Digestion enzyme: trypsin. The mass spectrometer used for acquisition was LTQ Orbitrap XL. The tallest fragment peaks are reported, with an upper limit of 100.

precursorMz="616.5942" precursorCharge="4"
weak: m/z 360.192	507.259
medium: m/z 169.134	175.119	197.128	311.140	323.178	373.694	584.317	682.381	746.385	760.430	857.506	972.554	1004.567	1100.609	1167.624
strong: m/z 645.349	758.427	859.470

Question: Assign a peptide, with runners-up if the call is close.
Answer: TPYRIDILQPVYFVLPNMKR, probability 99%

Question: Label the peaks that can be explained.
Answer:
645.349  y5
758.427  y6
859.470  b7
972.554  b8
169.134  internal-PV-28
857.506  y7
197.128  internal-PV
1100.609  b9
1167.624  y9
746.385  b6
175.119  y1
682.381  y11^2
1004.567  y8
584.317  y9^2
373.694  b6^2
323.178  y5^2
311.140  internal-YF
507.259  internal-PVYF
360.192  internal-PVY